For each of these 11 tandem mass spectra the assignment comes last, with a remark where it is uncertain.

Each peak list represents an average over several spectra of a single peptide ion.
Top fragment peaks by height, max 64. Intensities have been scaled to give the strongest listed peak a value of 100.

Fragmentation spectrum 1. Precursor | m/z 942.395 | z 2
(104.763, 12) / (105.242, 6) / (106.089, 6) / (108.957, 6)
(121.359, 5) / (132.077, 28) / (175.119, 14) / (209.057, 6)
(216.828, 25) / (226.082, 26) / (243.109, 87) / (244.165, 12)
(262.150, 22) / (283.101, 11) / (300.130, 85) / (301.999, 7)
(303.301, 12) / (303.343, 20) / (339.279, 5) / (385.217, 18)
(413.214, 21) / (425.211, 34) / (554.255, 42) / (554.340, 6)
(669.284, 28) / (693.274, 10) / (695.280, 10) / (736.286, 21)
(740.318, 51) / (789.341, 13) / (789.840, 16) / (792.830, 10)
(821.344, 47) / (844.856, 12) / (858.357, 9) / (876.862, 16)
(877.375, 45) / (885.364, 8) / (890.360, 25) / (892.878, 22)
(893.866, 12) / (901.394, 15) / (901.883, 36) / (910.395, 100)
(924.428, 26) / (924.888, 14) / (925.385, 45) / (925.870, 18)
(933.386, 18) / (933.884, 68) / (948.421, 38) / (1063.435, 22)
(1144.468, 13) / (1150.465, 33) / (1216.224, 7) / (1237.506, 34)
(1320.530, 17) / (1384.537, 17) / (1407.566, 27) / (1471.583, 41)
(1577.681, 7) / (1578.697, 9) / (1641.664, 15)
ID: NQGLSM[Oxidation]SSDAHADEYSR - 99%
Cleavages seen: 16 of 16
Fragment matches: 175.12 = y1 | 226.08 = b2-NH3 | 243.11 = b2 | 262.15 = y2 | 283.10 = b3-NH3 | 300.13 = b3 | 385.22 = a4 | 413.21 = b4 | 425.21 = y3 | 554.26 = y4 | 669.28 = y5 | 736.29 = y13²⁺ | 740.32 = y6 | 792.83 = y14²⁺ | 821.34 = b8 | 876.86 = y16-NH3²⁺ | 877.38 = y7 | 885.36 = y16²⁺ | 910.40 = precursor-CH4SO²⁺ | 933.39 = precursor-H2O²⁺ | 933.88 = precursor-NH3²⁺ | 948.42 = y8 | 1063.44 = y9 | 1144.47 = b11 | 1150.47 = y10 | 1237.51 = y11 | 1320.53 = y12-CH4SO | 1384.54 = y12 | 1407.57 = y13-CH4SO | 1471.58 = y13 | 1577.68 = y15-CH4SO | 1578.70 = y15-CH4SO 13C | 1641.66 = y15

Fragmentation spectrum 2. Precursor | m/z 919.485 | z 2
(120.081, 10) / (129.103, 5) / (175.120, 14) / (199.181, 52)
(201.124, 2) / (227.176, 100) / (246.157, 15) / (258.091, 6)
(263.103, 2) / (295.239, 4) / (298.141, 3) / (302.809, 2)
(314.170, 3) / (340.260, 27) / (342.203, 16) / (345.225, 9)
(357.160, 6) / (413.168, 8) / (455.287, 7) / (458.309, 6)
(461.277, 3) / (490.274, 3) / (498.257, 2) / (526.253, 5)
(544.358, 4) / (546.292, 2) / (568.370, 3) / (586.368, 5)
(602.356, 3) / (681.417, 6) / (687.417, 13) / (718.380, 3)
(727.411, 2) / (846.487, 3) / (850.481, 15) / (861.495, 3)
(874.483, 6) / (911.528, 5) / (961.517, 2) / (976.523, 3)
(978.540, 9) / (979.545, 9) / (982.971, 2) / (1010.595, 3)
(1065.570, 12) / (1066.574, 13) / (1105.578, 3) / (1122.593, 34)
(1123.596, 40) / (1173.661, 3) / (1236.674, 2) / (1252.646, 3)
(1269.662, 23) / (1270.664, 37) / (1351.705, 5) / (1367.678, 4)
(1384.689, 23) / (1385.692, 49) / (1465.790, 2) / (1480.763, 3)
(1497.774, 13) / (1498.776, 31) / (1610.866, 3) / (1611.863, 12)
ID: MNKIDFLDLFAINQR - 85%; or MNKIDLFDLFAINQR - 5%
These differ by one swap of neighbours.
Cleavages seen: 5 of 14
Fragment matches for the first candidate: 120.08 = Imm-F | 175.12 = y1 | 357.16 = b3-NH3 | 861.50 = y7 | 976.52 = y8 | 1236.67 = y10 | 1351.71 = y11

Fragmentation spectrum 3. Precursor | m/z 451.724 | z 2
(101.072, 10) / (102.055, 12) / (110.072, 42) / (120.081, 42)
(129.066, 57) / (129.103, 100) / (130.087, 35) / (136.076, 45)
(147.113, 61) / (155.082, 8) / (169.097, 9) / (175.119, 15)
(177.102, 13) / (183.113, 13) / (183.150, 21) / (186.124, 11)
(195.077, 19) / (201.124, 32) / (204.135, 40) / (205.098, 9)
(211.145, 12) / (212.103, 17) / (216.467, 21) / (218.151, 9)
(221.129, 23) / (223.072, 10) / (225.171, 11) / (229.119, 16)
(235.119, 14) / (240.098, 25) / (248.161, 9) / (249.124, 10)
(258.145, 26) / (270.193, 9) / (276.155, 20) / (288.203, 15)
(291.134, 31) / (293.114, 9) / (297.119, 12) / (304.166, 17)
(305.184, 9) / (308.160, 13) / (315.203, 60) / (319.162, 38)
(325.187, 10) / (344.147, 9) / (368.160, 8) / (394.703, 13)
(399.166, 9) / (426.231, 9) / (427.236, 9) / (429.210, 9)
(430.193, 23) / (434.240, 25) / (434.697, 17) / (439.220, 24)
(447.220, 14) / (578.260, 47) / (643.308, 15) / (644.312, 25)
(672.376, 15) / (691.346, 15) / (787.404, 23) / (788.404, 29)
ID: NPLMQN[Deamidated]GK - 99%
Cleavages seen: 7 of 7
Fragment matches: 101.07 = Imm-Q | 129.10 = y1-H2O | 130.09 = y1-NH3 | 147.11 = y1 | 186.12 = y2-H2O | 195.08 = b2-NH3 | 204.14 = y2 | 212.10 = b2 | 308.16 = b3-NH3 | 319.16 = y3 | 325.19 = b3 | 394.70 = y7²⁺ | 429.21 = y4-H2O | 430.19 = y4-NH3 | 447.22 = y4 | 578.26 = y5 | 691.35 = y6 | 788.40 = y7

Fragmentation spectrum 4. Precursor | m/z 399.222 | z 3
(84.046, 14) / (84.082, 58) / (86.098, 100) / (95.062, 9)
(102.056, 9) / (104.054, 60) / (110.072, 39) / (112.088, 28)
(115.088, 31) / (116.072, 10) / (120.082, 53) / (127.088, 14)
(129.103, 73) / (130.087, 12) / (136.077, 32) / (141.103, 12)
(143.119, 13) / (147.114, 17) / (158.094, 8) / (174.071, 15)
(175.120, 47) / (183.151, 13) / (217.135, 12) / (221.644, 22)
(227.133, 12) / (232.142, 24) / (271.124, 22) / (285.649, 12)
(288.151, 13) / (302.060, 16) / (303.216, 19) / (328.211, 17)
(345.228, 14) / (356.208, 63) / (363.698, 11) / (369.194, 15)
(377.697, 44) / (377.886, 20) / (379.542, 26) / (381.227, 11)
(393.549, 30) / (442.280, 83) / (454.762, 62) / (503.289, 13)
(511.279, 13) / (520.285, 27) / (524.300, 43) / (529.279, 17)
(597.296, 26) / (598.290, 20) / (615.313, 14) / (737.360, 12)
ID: MRFYRPLGR - 99%
Cleavages seen: 7 of 8
Fragment matches: 86.10 = Imm-L/I | 104.05 = Imm-M | 112.09 = Imm-R-NH3 | 120.08 = Imm-F | 136.08 = Imm-Y | 158.09 = y1-NH3 | 175.12 = y1 | 221.64 = y4²⁺ | 232.14 = y2 | 271.12 = b2-NH3 | 288.15 = b2 | 345.23 = y3 | 377.70 = b5²⁺ | 381.23 = y6²⁺ | 393.55 = precursor-NH3³⁺ | 442.28 = y4 | 454.76 = y7²⁺ | 511.28 = b8²⁺ | 524.30 = y8-NH3²⁺ | 598.29 = b4 | 737.36 = b5-NH3

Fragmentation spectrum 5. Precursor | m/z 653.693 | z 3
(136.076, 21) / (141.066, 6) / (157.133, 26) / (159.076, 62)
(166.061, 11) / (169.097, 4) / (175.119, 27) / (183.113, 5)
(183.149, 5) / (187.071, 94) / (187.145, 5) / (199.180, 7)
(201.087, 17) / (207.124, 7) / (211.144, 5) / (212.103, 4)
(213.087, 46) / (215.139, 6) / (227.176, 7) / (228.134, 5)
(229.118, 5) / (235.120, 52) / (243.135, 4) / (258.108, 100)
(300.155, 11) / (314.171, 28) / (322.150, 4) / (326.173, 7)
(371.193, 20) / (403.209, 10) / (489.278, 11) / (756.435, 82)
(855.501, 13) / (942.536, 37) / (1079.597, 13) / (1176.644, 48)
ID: N[Deamidated]AALLAEVPHSVPAVTVNR - 99%
Cleavages seen: 10 of 18
Fragment matches: 159.08 = a2 | 169.10 = internal-PA | 175.12 = y1 | 187.07 = b2 | 199.18 = internal-LL-CO | 201.09 = internal-AE | 207.12 = internal-PH-CO | 227.18 = internal-LL | 229.12 = internal-EV | 235.12 = internal-PH | 258.11 = b3 | 300.16 = internal-AEV | 314.17 = internal-LAE | 322.15 = internal-PHS | 326.17 = internal-EVP | 371.19 = b4 | 489.28 = y4 | 756.44 = y7 | 855.50 = y8 | 942.54 = y9 | 1079.60 = y10 | 1176.64 = y11

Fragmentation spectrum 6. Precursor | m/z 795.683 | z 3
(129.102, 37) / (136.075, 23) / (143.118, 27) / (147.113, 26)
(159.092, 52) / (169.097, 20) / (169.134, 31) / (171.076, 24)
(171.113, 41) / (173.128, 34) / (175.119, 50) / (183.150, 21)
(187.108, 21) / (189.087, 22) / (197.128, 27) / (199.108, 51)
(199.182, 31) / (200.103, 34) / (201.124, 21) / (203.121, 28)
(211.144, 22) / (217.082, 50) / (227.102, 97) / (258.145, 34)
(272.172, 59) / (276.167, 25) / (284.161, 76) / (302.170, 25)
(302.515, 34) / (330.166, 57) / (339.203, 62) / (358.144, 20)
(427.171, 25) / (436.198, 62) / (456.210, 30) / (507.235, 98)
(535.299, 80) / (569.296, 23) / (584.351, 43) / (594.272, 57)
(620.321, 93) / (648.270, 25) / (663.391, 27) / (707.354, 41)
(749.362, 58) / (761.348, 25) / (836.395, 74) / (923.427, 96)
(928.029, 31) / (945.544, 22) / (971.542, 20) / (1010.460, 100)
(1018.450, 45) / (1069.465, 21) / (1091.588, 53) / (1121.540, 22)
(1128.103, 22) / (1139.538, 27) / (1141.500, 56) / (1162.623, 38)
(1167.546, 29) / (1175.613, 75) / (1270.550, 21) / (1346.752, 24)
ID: MVWC[Carbamidomethyl]ALADAPEMSSSELAC[Carbamidomethyl]TR - 99%
Cleavages seen: 14 of 20
Fragment matches: 159.09 = Imm-W | 175.12 = y1 | 203.12 = a2 | 276.17 = y2 | 330.17 = internal-SEL | 358.14 = internal-PEM | 436.20 = y3 | 507.24 = y4 | 620.32 = y5 | 648.27 = b5 | 749.36 = y6 | 761.35 = b6 | 836.40 = y7 | 923.43 = y8 | 1010.46 = y9 | 1018.45 = b9 | 1069.47 = y19-NH3²⁺ | 1141.50 = y10 | 1270.55 = y11

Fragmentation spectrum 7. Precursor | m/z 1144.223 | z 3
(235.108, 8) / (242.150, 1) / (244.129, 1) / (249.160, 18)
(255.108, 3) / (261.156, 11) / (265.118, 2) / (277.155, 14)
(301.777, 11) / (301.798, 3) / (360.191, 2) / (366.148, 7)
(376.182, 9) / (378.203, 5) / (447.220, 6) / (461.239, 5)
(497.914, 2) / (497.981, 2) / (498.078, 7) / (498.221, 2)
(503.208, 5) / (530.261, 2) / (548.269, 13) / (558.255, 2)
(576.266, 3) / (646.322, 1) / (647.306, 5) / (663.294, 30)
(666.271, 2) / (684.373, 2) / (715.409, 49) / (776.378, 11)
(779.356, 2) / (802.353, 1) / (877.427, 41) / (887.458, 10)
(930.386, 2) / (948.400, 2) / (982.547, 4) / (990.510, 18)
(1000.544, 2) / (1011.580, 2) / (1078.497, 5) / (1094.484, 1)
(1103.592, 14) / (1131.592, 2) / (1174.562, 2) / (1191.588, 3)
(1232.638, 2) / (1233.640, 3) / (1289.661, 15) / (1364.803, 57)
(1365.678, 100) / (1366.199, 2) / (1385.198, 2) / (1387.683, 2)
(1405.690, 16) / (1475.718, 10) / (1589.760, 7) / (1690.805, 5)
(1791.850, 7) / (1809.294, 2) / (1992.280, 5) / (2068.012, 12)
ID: M[Oxidation]STGLALDSEGKR[Deamidated]LYTTNADGELITIDTADNK - 75%; or M[Oxidation]STGLALDSEGKRLYTTN[Deamidated]ADGELITIDTADNK - 20%
The fragments leave the site open.
Fragment matches for the first candidate: 242.15 = internal-GLA | 244.13 = y2-NH3 | 261.16 = y2 | 360.19 = internal-LYT-H2O | 376.18 = y3 | 378.20 = internal-LYT | 447.22 = y4 | 530.26 = y5-H2O | 548.27 = y5 | 663.29 = y6 | 776.38 = y7 | 877.43 = y8 | 990.51 = y9 | 1103.59 = y10 | 1232.64 = y11 | 1233.64 = y11 13C | 1289.66 = y12 | 1475.72 = y14 | 1589.76 = y15 | 1690.81 = y16 | 1791.85 = y17 | 2068.01 = y19

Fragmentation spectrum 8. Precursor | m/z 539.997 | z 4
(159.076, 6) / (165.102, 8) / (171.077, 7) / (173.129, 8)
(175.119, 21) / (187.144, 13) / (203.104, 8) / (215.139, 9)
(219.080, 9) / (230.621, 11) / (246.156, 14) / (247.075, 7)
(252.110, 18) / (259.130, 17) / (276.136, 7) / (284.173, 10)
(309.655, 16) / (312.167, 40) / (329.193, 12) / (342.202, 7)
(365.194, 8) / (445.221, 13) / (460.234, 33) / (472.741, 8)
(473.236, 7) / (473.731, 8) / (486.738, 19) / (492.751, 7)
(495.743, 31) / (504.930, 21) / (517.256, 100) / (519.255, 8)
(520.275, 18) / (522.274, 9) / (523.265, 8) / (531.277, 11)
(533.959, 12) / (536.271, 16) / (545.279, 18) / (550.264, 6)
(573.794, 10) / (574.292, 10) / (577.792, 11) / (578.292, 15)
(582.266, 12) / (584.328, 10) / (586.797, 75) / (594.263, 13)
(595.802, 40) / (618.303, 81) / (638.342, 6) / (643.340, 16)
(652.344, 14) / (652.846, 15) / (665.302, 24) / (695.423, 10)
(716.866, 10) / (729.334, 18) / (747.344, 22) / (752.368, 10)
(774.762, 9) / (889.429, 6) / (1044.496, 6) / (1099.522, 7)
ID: NHIGGN[Deamidated]AYTEDC[Carbamidomethyl]EGIQIHK - 90%
Cleavages seen: 8 of 18
Fragment matches: 252.11 = b2 | 284.17 = y2 | 365.19 = b3 | 492.75 = y8²⁺ | 550.26 = y9²⁺ | 594.26 = b6 | 665.30 = b7 | 695.42 = y6 | 1099.52 = y9

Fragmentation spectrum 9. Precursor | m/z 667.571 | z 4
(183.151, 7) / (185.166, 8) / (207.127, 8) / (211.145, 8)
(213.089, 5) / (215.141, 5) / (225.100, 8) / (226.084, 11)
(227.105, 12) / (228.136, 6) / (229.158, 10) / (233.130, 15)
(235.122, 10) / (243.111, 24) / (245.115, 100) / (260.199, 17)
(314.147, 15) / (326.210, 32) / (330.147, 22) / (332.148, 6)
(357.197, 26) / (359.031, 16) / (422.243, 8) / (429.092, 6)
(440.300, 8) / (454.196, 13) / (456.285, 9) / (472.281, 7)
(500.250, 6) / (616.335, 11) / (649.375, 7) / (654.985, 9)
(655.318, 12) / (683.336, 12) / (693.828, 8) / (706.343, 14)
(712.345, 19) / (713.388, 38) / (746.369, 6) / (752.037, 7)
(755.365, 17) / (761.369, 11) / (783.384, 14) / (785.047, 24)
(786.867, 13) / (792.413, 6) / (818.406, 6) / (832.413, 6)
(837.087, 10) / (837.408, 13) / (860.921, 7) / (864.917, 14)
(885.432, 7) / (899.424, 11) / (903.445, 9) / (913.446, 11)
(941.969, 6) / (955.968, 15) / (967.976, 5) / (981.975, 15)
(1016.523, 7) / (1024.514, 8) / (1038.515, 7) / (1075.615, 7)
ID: NQAVSHYLTHWLDYPHLPYSPE - 90%
Cleavages seen: 9 of 21
Fragment matches: 225.10 = b2-H2O | 226.08 = b2-NH3 | 227.11 = y2-H2O | 243.11 = b2 | 245.12 = y2 | 314.15 = b3 | 332.15 = y3 | 500.25 = b5 | 654.99 = b16³⁺ | 655.32 = b16³⁺ 13C | 783.38 = b13²⁺ | 864.92 = b14²⁺ | 981.98 = b16²⁺ | 1038.52 = b17²⁺

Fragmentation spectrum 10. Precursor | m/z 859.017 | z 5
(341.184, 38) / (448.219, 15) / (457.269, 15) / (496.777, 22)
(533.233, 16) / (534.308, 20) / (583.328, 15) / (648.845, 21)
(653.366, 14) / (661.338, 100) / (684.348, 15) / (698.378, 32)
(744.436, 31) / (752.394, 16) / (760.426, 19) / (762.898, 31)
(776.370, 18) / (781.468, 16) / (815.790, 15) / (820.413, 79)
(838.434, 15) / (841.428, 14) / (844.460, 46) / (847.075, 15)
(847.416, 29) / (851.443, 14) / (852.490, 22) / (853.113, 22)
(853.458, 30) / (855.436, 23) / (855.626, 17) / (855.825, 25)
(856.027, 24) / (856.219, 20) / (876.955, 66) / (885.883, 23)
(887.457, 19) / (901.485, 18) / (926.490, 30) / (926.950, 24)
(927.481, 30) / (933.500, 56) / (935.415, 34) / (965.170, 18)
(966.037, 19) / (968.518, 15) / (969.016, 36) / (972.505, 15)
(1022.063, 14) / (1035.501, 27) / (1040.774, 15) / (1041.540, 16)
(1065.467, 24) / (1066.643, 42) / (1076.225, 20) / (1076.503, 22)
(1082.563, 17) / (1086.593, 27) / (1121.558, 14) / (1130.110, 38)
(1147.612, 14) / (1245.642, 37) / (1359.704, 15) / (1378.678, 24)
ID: MSMGHEVVGHWFNEEVKEN[Deamidated]LALLDEVEQAAHALKGSER - 85%
Cleavages seen: 15 of 37
Fragment matches: 448.22 = y4 | 533.23 = b10²⁺ | 648.85 = y12²⁺ | 698.38 = y13²⁺ | 760.43 = y7 | 762.90 = y14²⁺ | 820.41 = y15²⁺ | 847.08 = b22³⁺ | 847.42 = b22³⁺ 13C | 855.44 = precursor-H2O⁵⁺ | 855.63 = precursor-NH3⁵⁺ | 855.83 = precursor-NH3⁵⁺ 13C | 856.03 = precursor-NH3⁵⁺ 13C2 | 856.22 = precursor-NH3⁵⁺ 13C3 | 876.96 = y16²⁺ | 885.88 = b15²⁺ | 933.50 = y17²⁺ | 935.42 = b16²⁺ | 965.17 = y26³⁺ | 968.52 = y9 | 969.02 = y18²⁺ | 1065.47 = b10 | 1076.23 = y28³⁺ | 1147.61 = y21²⁺

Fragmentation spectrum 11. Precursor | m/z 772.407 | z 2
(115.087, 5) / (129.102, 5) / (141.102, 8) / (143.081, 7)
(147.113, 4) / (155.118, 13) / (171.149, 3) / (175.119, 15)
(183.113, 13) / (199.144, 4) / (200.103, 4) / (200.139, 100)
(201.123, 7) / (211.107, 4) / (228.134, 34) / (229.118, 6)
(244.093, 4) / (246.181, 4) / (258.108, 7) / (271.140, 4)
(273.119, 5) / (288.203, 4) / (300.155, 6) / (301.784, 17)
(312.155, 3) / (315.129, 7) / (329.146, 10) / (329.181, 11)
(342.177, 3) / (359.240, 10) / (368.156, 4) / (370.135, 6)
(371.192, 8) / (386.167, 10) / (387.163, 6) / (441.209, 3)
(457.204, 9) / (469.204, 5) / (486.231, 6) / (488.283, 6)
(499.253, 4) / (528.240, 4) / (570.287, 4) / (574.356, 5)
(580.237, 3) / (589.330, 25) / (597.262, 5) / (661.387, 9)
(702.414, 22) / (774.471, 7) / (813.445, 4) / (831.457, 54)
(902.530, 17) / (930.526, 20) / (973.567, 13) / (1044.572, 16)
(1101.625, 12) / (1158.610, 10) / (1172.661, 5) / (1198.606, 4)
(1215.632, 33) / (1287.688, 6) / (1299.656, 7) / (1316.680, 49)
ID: NITGNNVEITEALR - 99%
Cleavages seen: 12 of 13
Fragment matches: 175.12 = y1 | 200.14 = a2 | 201.12 = internal-VE-CO | 211.11 = b2-NH3 | 228.13 = b2 | 229.12 = internal-VE | 273.12 = internal-TGN | 288.20 = y2 | 312.16 = b3-NH3 | 329.18 = b3 | 359.24 = y3 | 387.16 = internal-TGNN | 457.20 = internal-NNVE | 488.28 = y4 | 589.33 = y5 | 597.26 = b6-NH3 | 702.41 = y6 | 813.45 = y7-H2O | 831.46 = y7 | 930.53 = y8 | 1044.57 = y9 | 1158.61 = y10 | 1198.61 = y11-NH3 | 1215.63 = y11 | 1299.66 = y12-NH3 | 1316.68 = y12

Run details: Sampled organism(s): Escherichia coli. Fragmentation: HCD.